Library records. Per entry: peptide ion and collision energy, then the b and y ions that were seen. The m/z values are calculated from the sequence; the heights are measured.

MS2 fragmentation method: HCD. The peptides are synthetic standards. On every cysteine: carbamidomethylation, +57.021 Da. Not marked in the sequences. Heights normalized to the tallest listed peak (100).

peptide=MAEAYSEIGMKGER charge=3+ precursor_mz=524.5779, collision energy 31
175.119 / 70 y1
203.085 / 76 b2
332.127 / 17 b3
339.174 / 5 y6++
361.183 / 22 y3
395.716 / 23 y7++
460.237 / 32 y8++
489.278 / 51 y4
503.753 / 100 y9++
585.285 / 66 y10++
620.318 / 9 y5
620.803 / 36 y11++
677.340 / 84 y6
685.324 / 52 y12++
720.843 / 20 y13++
790.424 / 52 y7
919.467 / 25 y8
1006.499 / 47 y9

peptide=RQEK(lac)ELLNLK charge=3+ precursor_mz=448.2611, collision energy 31
143.087 / 1 b2++
147.113 / 59 y1
244.166 / 13 y4++
260.197 / 43 y2
285.167 / 52 b2
307.666 / 13 b4++
374.240 / 53 y3
414.210 / 91 b3
465.287 / 3 y7++
485.272 / 3 b7++
487.324 / 100 y4
593.838 / 8 y9++
600.408 / 89 y5
614.326 / 64 b4
729.451 / 49 y6
743.368 / 93 b5
856.452 / 17 b6

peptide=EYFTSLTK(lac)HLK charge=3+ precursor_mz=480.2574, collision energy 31
147.113 / 100 y1
260.197 / 28 y2
293.113 / 18 b2
349.713 / 11 y5++
397.256 / 29 y3
406.255 / 12 y6++
449.771 / 18 y7++
500.295 / 29 y8++
573.830 / 27 y9++
597.372 / 15 y4
698.420 / 37 y5
811.504 / 29 y6
898.536 / 17 y7
999.583 / 4 y8
1146.652 / 5 y9

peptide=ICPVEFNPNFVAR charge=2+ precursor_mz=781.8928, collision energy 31
175.119 / 84 y1
274.122 / 71 b2
345.224 / 3 y3
352.198 / 2 y6++
371.175 / 10 b3
470.243 / 1 b4
492.293 / 24 y4
599.286 / 11 b5
606.336 / 8 y5
645.336 / 83 y11++
703.389 / 80 y6
725.351 / 4 y12++
746.354 / 6 b6
817.432 / 42 y7
860.397 / 12 b7
957.450 / 2 b8
964.500 / 36 y8
1071.493 / 9 b9
1093.542 / 88 y9
1192.611 / 9 y10
1289.664 / 100 y11
1449.694 / 1 y12

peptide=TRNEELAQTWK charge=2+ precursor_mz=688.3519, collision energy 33
147.113 / 78 y1
258.156 / 7 b2
317.171 / 4 y5++
333.192 / 79 y2
372.188 / 6 b6++
407.706 / 14 b7++
434.240 / 44 y3
471.736 / 6 b8++
501.242 / 15 b4
522.259 / 10 b9++
562.298 / 11 y4
630.284 / 32 b5
633.336 / 17 y5
743.368 / 50 b6
746.420 / 11 y6
814.405 / 83 b7
875.462 / 7 y7
942.464 / 89 b8
1043.512 / 100 b9
1118.548 / 13 y9
1229.591 / 36 b10

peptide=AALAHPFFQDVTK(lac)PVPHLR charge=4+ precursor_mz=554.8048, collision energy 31
143.081 / 25 b2
175.119 / 10 y1
213.135 / 1 y3++
232.634 / 1 b5++
256.166 / 4 b3
261.661 / 8 y4++
281.161 / 1 b6++
288.203 / 3 y2
327.203 / 1 b4
340.538 / 2 y8+++
354.695 / 1 b7++
359.722 / 5 y6++
373.561 / 1 y9+++
425.262 / 2 y3
428.229 / 2 b8++
459.780 / 10 y7++
464.262 / 11 b5
492.259 / 1 b9++
500.261 / 2 b13+++
510.303 / 3 y8++
522.315 / 52 y4
549.772 / 3 b10++
559.838 / 3 y9++
561.314 / 1 b6
617.351 / 6 y10++
621.383 / 5 y5
649.830 / 1 b12++
654.351 / 1 y16+++
681.380 / 3 y11++
708.383 / 7 b7
718.436 / 100 y6
828.449 / 1 y13++
855.451 / 4 b8
876.975 / 2 y14++
896.475 / 1 b16++
918.552 / 6 y7
983.510 / 2 b9
1019.600 / 10 y8
1098.537 / 4 b10
1118.668 / 1 y9
1197.605 / 1 b11
1233.695 / 1 y10
1361.754 / 1 y11

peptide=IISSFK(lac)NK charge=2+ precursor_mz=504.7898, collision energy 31
147.113 / 4 y1
227.175 / 30 b2
261.156 / 17 y2
314.207 / 4 b3
348.190 / 4 y5++
448.248 / 1 y7++
461.272 / 15 y3
608.340 / 12 y4
695.372 / 9 y5
782.404 / 100 y6
895.488 / 15 y7

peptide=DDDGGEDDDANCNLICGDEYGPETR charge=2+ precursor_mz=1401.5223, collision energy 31
175.119 / 28 y1
231.061 / 5 b2
276.167 / 31 y2
346.088 / 15 b3
460.131 / 5 b5
502.262 / 44 y4
559.283 / 84 y5
589.174 / 2 b6
704.201 / 1 b7
705.322 / 4 y12++
722.347 / 21 y6
819.228 / 7 b8
851.389 / 38 y7
899.380 / 1 y15++
934.254 / 15 b9
966.416 / 2 y8
1005.292 / 1 b10
1023.438 / 65 y9
1119.334 / 1 b11
1183.468 / 100 y10
1279.365 / 3 b12
1296.552 / 17 y11
1409.637 / 3 y12
1506.492 / 1 b14
1523.679 / 8 y13
1683.710 / 11 y14

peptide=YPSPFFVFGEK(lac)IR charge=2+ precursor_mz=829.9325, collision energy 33
175.119 / 16 y1
261.123 / 39 b2
288.203 / 3 y2
348.155 / 20 b3
445.208 / 3 b4
488.319 / 12 y3
592.277 / 3 b5
617.362 / 5 y4
656.358 / 16 y10++
674.383 / 50 y5
699.874 / 3 y11++
739.345 / 2 b6
748.401 / 6 y12++
821.452 / 97 y6
838.413 / 1 b7
920.520 / 70 y7
1067.588 / 77 y8
1214.657 / 34 y9
1311.710 / 100 y10
1398.742 / 71 y11
1495.794 / 8 y12

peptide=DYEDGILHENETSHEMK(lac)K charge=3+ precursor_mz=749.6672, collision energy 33
147.113 / 70 y1
279.098 / 100 b2
347.229 / 74 y2
372.689 / 19 y5++
478.269 / 44 y3
607.312 / 27 y4
721.322 / 84 y11++
777.865 / 50 y12++
831.403 / 27 y6
862.917 / 67 y14++
920.431 / 60 y15++
932.451 / 23 y7
984.952 / 42 y16++
1175.536 / 46 y9
1304.579 / 46 y10